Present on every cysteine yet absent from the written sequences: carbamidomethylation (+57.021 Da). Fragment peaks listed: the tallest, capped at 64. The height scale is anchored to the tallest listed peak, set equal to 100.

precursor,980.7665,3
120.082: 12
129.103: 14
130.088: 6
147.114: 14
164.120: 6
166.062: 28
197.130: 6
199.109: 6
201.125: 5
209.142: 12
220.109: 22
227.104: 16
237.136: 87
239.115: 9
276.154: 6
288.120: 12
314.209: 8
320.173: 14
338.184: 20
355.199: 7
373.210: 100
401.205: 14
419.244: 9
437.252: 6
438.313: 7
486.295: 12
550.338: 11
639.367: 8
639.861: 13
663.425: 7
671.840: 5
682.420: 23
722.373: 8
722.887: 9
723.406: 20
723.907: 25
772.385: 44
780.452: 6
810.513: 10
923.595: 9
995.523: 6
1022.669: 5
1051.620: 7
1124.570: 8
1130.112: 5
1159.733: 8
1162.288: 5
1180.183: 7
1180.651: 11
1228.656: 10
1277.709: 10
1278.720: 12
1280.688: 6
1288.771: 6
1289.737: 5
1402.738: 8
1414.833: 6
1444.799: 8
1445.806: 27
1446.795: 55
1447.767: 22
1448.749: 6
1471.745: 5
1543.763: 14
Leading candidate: EHM[Oxidation]CFSNVNDFPPSDTAELTEENLK - uncertain, 60%
Observed mass: 2939.278 Da
Fragment annotation: y1 (147.114) | y14 (1543.763) | y14++ (772.385) | y1-H2O (129.103) | y1-NH3 (130.088) | a2 (239.115) | imm. F (120.082)

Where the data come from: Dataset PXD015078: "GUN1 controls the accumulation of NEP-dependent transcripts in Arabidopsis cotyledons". Sample from Arabidopsis thaliana. Soluble proteins from ground 6 DAS seedlings in HEPES buffer, short SDS-PAGE, in-gel trypsin digestion; nanoLC on a 40 cm C18 column, 60 min gradient, Q Exactive HF DDA (top 30). The sample: strain: Col-0; genotype: wild type; material: seedlings (cotyledons); treatment: lincomycin; time: 6 days after sowing; extract: soluble protein fraction. Proteins were cut into peptides with trypsin.